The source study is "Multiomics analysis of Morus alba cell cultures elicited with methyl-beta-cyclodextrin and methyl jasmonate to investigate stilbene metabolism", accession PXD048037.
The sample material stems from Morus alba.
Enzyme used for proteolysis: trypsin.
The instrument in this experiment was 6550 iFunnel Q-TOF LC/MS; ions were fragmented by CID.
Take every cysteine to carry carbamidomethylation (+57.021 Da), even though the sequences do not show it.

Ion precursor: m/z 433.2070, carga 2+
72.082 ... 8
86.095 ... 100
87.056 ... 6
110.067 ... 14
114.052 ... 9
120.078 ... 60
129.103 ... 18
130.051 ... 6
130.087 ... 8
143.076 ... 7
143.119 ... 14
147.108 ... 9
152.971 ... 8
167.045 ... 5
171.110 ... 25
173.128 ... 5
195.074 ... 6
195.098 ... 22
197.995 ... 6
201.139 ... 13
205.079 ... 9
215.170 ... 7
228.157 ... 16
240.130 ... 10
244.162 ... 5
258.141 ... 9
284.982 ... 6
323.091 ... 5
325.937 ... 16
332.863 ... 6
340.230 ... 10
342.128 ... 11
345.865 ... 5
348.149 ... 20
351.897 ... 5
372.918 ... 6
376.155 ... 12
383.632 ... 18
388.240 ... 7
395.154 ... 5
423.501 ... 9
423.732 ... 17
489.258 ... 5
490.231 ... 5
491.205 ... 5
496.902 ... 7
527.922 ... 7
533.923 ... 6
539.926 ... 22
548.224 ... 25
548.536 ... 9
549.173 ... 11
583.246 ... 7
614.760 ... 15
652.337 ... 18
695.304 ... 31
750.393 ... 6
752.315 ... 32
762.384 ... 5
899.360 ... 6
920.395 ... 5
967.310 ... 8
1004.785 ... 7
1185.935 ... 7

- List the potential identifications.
  LGFGDNDK
P(correct): 98%

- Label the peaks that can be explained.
  imm. L/I (86.095); imm. N (87.056); imm. F (120.078); y1-NH3 (130.087); a2 (143.119); y1 (147.108); b2 (171.110); y6²⁺ (348.149); b5 (490.231); y4 (491.205); y5 (548.224); y6 (695.304); y7 (752.315)

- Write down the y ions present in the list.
  y1, y4, y5, y6 and y7.